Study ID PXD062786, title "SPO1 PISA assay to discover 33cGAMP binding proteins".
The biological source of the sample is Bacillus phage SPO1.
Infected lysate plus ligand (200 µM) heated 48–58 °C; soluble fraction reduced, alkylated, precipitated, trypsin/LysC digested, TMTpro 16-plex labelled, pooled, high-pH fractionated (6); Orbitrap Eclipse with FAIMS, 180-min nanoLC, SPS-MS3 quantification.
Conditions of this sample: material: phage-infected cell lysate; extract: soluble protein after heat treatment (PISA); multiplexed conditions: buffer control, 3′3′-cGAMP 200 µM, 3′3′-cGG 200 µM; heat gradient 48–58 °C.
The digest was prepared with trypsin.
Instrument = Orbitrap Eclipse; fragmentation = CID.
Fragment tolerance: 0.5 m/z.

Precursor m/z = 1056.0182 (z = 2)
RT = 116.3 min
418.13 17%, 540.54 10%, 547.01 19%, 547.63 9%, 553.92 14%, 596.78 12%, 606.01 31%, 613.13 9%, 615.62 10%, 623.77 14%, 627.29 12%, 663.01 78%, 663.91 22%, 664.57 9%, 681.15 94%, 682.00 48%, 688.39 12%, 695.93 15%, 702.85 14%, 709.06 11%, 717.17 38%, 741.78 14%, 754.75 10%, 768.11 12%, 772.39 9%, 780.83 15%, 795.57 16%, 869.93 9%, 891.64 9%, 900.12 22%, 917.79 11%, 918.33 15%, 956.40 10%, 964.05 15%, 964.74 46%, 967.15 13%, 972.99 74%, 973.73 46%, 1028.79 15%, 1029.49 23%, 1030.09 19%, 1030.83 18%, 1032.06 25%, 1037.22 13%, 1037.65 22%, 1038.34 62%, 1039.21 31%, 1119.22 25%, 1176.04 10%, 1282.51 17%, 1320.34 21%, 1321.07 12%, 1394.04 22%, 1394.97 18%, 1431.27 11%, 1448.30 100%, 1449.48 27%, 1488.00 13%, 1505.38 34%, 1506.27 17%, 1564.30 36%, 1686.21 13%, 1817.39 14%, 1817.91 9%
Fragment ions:
1448.30: b12
663.01: y6
717.17: b4
1564.30: y16
1505.38: b13
606.01: y5
1449.48: b12 iso1
1119.22: b8
663.91: y6 iso1
900.12: b6-H2O
1320.34: b11
547.01: b2
418.13: b1
1506.27: b13 iso1
918.33: b6
Matches:
1) (tmtpro)-LEGLSNNSGGSQGPTNQF: 99%
Elemental formula: C82[13C]7H140N24[15N]2O33 | Precursor error: -1.6 ppm | Intensity explained: 34% | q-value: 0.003 | Protein match: Gp32.4 (32.4, B6V2K1) | Protein positions: 12-29 | Termini: one end was not made by the enzyme | Order not fixed by the main ion series: G3-L4, S5-N6, N7-S8, G9-S11, P14-F18